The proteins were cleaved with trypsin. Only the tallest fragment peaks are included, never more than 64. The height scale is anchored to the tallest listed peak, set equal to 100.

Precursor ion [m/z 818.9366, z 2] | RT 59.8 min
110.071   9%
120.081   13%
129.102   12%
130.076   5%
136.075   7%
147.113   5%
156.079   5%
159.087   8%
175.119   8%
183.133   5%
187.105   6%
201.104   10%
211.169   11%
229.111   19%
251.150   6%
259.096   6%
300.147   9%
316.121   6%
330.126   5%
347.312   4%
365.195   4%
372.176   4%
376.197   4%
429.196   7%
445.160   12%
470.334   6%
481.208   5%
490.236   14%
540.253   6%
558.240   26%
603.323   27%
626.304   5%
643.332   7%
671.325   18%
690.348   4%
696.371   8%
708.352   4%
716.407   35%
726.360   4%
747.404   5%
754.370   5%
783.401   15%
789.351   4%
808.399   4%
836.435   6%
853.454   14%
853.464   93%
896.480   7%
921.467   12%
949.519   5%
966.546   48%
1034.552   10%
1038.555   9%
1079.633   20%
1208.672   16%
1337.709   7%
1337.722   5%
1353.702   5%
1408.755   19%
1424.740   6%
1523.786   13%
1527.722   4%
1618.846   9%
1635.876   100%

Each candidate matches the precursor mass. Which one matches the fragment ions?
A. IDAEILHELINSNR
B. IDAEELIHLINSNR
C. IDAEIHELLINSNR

B (IDAEELIHLINSNR).

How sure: secure, 99%
Labelled peaks:
- 175.119: y1
- 376.197: y3
- 490.236: y4
- 603.323: y5
- 716.407: y6
- 853.464: y7
- 966.546: y8
- 1079.633: y9
- 1208.672: y10
- 1337.722: y11
- 1408.755: y12
- 1523.786: y13
- 429.196: b4
- 558.240: b5
- 671.325: b6
- 921.467: b8
- 1034.552: b9
- 836.435: y7-17
- 949.519: y8-17
- 696.371: y12-17^2+
- 643.332: a6
- 251.150: internal-IH
- 372.176: internal-EEL
- 445.160: internal-DAEE
- 110.071: immonium H